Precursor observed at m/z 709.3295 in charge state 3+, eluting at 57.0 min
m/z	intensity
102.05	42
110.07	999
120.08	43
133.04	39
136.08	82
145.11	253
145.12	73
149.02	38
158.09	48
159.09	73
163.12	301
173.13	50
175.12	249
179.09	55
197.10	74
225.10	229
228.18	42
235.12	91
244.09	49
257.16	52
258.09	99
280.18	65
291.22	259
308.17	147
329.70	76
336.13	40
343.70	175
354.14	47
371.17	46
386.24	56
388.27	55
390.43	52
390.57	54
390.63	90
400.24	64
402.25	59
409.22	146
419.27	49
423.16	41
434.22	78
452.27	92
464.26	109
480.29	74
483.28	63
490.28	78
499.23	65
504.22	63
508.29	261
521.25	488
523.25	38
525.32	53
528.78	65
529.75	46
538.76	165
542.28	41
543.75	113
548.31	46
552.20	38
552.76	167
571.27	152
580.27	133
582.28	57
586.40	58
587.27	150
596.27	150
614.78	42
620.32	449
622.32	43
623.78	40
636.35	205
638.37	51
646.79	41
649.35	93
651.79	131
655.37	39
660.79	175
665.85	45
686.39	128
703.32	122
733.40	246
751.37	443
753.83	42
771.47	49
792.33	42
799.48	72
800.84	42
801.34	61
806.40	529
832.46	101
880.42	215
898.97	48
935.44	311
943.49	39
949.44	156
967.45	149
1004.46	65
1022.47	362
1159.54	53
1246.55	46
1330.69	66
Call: (itraq4)-YTVQDESHSEWVSC(cam)VR
Conf.: confident, 99%
Modifications: an iTRAQ 4-plex tag on the N-terminus and carbamidomethylation on C14 | Calculated monoisotopic mass: 2124.9657 Da | Precursor mass error: +0.5 ppm | Explained intensity: 66% | Bond coverage: 14 of 15 | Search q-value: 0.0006 | Protein match: Small ribosomal subunit protein RACK1 (RACK1, P63244) | Position in protein: 140-155 | Observed mass: 2124.967 Da
Matched peaks: 110.07 immonium H | 806.40 y(6)+ | 521.25 y(4)+ | 620.32 y(5)+ | 751.37 b(5)+ | 1022.47 y(8)+ | 935.44 y(7)+ | 508.29 b(3)+ | 175.12 y(1)+ | 225.10 internal SH | 880.42 b(6)+ | 636.35 b(4)+ | 660.79 b(10)++ | 552.76 b(8)++ | 949.44 b(7)-H2O+ | 571.27 y(9)-H2O++ | 596.27 b(9)++ | 587.27 b(9)-H2O++ | 967.45 b(7)+ | 308.17 b(1)+ | 409.22 b(2)+ | 580.27 y(9)++ | 651.79 b(10)-H2O++ | 703.32 precursor-H2O+++ | 543.75 b(8)-H2O++ | 136.08 immonium Y | 434.22 y(3)+ | 490.28 b(3)-H2O+ | 197.10 internal SH-CO | 480.29 a(3)+ | 159.09 immonium W | 280.18 a(1)+ | 1004.46 y(8)-H2O+ | 504.22 y(4)-NH3+ | 801.34 y(13)-NH3++ | 1159.54 y(9)+ | 257.16 y(2)-NH3+ | 244.09 internal QD | 158.09 y(1)-NH3+ | 354.14 internal ESH | 1246.55 y(10)+ | 614.78 y(10)-H2O++ | 753.83 b(11)++ | 102.05 immonium E | 800.84 y(13)-H2O++ | 623.78 y(10)++ | 336.13 internal ESH-H2O | 133.04 immonium C(cam)

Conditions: Derived from Homo sapiens. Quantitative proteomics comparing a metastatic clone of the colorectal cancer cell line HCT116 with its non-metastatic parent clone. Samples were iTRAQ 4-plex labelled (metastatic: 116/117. Sample details: strain: HCT116; material: cells; health: colorectal cancer; itraq mix: metastatic clone (116, 117) vs non-metastatic parent clone (114, 115). Protease: trypsin. Which instrument? LTQ Orbitrap Velos.